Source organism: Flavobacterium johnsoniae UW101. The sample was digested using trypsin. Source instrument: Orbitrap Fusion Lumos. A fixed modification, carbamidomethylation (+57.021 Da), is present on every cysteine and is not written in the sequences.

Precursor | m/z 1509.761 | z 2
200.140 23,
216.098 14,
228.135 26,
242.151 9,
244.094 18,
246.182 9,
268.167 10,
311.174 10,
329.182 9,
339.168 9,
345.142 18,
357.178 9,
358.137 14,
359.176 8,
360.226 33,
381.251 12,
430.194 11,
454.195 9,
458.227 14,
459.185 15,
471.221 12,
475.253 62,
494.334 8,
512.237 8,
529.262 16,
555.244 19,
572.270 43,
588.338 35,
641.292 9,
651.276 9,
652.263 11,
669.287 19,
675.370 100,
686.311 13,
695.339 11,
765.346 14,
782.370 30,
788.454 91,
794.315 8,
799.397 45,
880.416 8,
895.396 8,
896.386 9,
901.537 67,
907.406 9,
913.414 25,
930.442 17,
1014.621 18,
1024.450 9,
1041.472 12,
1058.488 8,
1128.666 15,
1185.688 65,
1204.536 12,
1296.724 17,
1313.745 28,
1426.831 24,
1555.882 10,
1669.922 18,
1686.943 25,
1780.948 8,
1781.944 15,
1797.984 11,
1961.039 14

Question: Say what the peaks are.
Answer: a2 = 200.140, int. TN = 216.098, b2 = 228.135, int. LQ = 242.151, int. NE = 244.094, y2 = 246.182, b3-H2O = 311.174, b3 = 329.182, int. ENL-H2O = 339.168, int. TNE = 345.142, int. ENL = 357.178, int. NEN = 358.137, int. NLM = 359.176, y3 = 360.226, int. SIDN = 430.194, y4-NH3 = 458.227, int. TNEN = 459.185, int. NENL = 471.221, y4 = 475.253, b5-NH3 = 555.244, b5 = 572.270, y5 = 588.338, b6-NH3 = 669.287, y6 = 675.370, b6 = 686.311, b7-NH3 = 782.370, y7 = 788.454, b7 = 799.397, y8 = 901.537, b8-NH3 = 913.414, b8 = 930.442, y9 = 1014.621, b9-NH3 = 1041.472, b9 = 1058.488, y10 = 1128.666, y11 = 1185.688, b10-NH3 = 1204.536, y12-NH3 = 1296.724, y12 = 1313.745, y13 = 1426.831, y14 = 1555.882, y15 = 1669.922, y16-NH3 = 1780.948, y16-NH3 isotope = 1781.944, y16 = 1797.984, y17 = 1961.039

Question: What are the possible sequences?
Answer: NITNENLMQYQNELQGNIILSIDNVK (prob. 0.99)